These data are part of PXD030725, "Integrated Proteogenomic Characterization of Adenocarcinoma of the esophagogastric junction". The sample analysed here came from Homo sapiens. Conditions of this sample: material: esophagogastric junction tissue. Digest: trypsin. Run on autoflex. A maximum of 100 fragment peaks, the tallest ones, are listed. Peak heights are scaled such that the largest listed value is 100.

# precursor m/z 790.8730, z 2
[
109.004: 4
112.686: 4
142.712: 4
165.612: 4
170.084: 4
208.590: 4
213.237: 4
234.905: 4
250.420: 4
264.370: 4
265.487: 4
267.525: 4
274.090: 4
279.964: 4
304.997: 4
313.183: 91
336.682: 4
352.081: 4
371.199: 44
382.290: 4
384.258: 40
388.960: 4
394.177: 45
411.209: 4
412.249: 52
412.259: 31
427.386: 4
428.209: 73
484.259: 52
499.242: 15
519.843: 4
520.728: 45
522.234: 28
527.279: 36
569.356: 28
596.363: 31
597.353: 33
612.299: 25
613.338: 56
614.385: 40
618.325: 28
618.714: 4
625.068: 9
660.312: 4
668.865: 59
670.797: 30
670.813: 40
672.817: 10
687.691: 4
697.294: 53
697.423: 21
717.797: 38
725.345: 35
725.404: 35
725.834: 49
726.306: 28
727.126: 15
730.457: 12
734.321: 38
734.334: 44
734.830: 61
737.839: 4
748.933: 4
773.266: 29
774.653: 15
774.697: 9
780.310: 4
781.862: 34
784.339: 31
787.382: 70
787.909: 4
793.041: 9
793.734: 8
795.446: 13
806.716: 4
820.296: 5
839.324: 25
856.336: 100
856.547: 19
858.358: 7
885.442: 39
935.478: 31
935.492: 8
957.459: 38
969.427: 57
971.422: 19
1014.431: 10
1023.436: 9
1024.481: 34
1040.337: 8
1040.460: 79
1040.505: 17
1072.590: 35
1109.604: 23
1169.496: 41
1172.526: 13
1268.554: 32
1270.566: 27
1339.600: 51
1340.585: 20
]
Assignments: {"y_7": 856.336, "b_3": 313.183, "y_9": 1040.460, "y_13²⁺ 13C": 734.830, "y_8": 969.427, "y_12": 1339.600, "y_13-NH3²⁺": 725.834, "y_9²⁺": 520.728, "y_3": 394.177, "y_13²⁺": 734.334, "y_10": 1169.496, "a_4": 384.258, "b_8": 885.442, "y_13-H2O²⁺": 725.345, "prec-H2O²⁺": 781.862, "y_11": 1268.554, "b_4": 412.259, "y_4": 522.234, "y_7-NH3": 839.324, "y_9-NH3": 1023.436}
Peptide: LQAVEALC(cam)SSQHTH
Confidence: 0.99
Chemical formula: C65H105N21O23S | Error: -6.2 ppm | Protein match: CAP-Gly domain-containing linker protein 2 (CLIP2, Q9UDT6) | Organism: Homo sapiens | Observed mass: 1579.731 Da | Termini: one end was not made by the enzyme | Order taken from the database: H12-H14